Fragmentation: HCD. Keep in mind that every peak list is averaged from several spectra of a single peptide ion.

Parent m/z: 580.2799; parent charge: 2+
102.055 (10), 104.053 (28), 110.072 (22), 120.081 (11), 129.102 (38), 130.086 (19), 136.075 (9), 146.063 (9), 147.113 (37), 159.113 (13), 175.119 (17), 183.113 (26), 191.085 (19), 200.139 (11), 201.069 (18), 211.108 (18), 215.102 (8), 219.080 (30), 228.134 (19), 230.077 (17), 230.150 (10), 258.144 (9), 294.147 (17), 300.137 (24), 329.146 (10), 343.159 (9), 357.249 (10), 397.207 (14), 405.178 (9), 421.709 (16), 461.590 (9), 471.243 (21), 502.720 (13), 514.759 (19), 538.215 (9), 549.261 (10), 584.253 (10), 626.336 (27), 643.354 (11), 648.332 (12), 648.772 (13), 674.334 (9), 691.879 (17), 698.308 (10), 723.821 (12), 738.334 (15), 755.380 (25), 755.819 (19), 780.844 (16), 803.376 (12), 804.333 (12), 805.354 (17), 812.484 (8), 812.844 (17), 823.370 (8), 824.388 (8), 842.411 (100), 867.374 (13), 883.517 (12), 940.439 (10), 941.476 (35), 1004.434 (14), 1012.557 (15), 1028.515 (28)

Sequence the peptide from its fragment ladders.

Given a precursor m/z of 580.2799 and a charge of 2+, the neutral mass equals 1158.545 Da.

Stepping through the y ions from the C-terminus, beginning from water plus a proton (19.018):
y1 175.119: +156.101 = R
y(n) 626.336: +451.217 = a gap, left open
y(n) 755.380: +129.044 = E
y(n) 842.411: +87.031 = S
y(n) 941.476: +99.065 = V
y(n) 1028.515: +87.039 = S
From: last y ion; to: whole peptide (MH+); difference: 131.04 = M

Reading from the N-terminal end, the b series starts at a proton (1.007):
b2 219.080: +218.073 = a mass that would fit A + M(+15.99), or M + S
b(n) 405.178: +186.098 = a mass that would fit W, or S + V

Together the steps give MSVSE(451.217 Da)R, with each open stretch written as its mass.

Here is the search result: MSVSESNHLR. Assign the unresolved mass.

SNHL accounts for the 451.217 gap (calc. 451.218).
The whole peptide comes to 1158.545 Da, against 1158.545 measured.

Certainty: 99%
Fragment ions: Imm-E (102.055); Imm-M (104.053); Imm-H (110.072); y1 (175.119); a2 (191.085); b2-H2O (201.069); b2 (219.080); b3-H2O (300.137); b4 (405.178); y7++ (421.709); y8++ (471.243); y9++ (514.759); y5 (626.336); y6 (755.380); y7 (842.411); y8 (941.476); y9 (1028.515)